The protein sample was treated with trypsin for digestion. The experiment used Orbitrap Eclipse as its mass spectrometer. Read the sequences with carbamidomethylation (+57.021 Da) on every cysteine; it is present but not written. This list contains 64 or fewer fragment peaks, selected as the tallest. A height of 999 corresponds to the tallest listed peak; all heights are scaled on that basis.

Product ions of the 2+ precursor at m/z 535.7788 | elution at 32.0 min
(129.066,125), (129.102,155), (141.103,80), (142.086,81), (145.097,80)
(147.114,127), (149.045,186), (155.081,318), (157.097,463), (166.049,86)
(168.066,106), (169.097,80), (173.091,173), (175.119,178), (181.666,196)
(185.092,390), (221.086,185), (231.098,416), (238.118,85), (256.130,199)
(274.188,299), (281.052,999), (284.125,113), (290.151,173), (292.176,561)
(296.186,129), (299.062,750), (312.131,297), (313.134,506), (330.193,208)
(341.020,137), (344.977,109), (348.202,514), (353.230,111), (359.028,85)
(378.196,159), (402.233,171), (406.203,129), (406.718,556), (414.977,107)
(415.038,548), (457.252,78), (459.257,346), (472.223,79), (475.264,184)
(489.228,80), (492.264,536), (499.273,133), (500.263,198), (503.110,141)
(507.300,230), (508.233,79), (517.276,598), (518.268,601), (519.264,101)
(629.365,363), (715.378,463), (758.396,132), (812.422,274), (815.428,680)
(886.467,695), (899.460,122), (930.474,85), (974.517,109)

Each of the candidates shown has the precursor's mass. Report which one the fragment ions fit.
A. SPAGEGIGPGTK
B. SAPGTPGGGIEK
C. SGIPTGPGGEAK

A = SPAGEGIGPGTK. b and y ion matches: 10 for A, 5 for B and 2 for C.

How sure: 99%
Fragment assignments:
129.10  y1-H2O
147.11  y1
157.10  a2
185.09  b2
238.12  b3-H2O
256.13  b3
402.23  y4
459.26  y5
492.26  y11²⁺
629.37  y7
758.40  y8
815.43  y9
886.47  y10